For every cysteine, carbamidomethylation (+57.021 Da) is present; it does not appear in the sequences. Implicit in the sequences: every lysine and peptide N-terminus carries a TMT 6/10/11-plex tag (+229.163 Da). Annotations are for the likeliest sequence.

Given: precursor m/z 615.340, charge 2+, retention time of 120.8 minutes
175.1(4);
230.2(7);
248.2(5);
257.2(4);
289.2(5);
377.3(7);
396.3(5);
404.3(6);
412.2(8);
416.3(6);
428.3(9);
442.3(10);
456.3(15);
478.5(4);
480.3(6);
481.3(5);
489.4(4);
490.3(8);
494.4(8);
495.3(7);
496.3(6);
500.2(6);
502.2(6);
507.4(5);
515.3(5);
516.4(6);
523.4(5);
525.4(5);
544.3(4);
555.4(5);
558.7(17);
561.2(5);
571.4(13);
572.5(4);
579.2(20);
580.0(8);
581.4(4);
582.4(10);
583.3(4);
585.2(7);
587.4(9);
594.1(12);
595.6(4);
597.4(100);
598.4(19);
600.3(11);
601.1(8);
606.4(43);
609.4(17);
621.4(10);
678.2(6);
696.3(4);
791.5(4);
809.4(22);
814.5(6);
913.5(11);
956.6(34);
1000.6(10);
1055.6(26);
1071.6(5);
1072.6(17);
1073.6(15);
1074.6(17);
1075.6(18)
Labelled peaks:
175.1 y1
257.2 y2-NH3
289.2 a1
404.3 y3-NH3
480.3 b2
516.4 y4-H2O
581.4 a3
606.4 prec-H2O^2
609.4 b3
621.4 y5
696.3 b4
791.5 b5-H2O
809.4 b5
913.5 y7
956.6 b6
1055.6 b7
Sequences that fit:
1) SYESLFVR 0.99
Mods: only the fixed ones; Bond coverage: 7 of 7; Taxon: Mus musculus; Measured neutral mass: 1228.665 Da; Residues the ladder does not order: none

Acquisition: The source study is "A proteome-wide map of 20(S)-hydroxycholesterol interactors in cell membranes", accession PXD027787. In terms of species, the sample is from Mus musculus. A biotinylated, photoreactive chemoproteomics probe mimicking the osteogenic oxysterol 20(S)-hydroxycholesterol was used to map its protein interactors in membranes of living mouse fibroblasts. Probe pulldowns with competition by 20(S)-hydroxycholesterol and related sterols were quantified by TMT multiplexing or label-free analysis. Sample conditions: strain: NIH3T3; material: cell lysate; extract: biotinylated 20(S)-hydroxycholesterol probe pulldown; method: TMT6plex labelling, real-time search. Cleaved with trypsin. MS2 fragmentation method: CID. Fragment tolerance: 0.5 m/z.